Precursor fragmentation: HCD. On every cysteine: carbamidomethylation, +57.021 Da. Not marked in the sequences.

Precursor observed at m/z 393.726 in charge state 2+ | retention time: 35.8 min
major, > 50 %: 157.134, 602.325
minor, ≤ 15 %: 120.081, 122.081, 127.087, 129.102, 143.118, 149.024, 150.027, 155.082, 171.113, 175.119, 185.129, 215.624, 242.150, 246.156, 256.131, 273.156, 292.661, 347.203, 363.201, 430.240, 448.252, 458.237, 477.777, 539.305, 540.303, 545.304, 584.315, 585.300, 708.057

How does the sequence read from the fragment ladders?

Converting the precursor at m/z 393.726 (2+) to neutral mass gives 785.437 Da.

y series, C-terminal residue first, counted from water plus a proton (19.018):
y1 175.119: +156.101 = R
y2 246.156: +71.037 = A
y3 347.203: +101.047 = T
y4 448.252: +101.049 = T
y5 545.304: +97.052 = P
y6 602.325: +57.021 = G
Beyond the last y ion, up to the whole peptide (MH+): 184.12 = a gap that could be A + L/I

b series (read from the N-terminus; start 1.007, a proton):
b2 185.129: +184.122 = a gap that could be A + L/I
b3 242.150: +57.021 = G

These steps get as far as [gap 184.122]GPTTAR, leaving the gaps open.

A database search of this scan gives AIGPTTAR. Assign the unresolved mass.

184.122: AI, 184.121 by calculation
Total: 785.440 Da calculated, 785.437 Da from the precursor.

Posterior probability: 99%
Marked peaks:
m/z 127.087: int. GP-CO
m/z 143.118: int. IG-CO
m/z 155.082: int. GP
m/z 157.134: a2
m/z 171.113: int. IG
m/z 175.119: y1
m/z 185.129: b2
m/z 215.624: y4-H2O²⁺
m/z 242.150: b3
m/z 246.156: y2
m/z 256.131: int. GPT
m/z 273.156: y5²⁺
m/z 292.661: y6-H2O²⁺
m/z 347.203: y3
m/z 430.240: y4-H2O
m/z 448.252: y4
m/z 545.304: y5
m/z 584.315: y6-H2O
m/z 585.300: y6-NH3
m/z 602.325: y6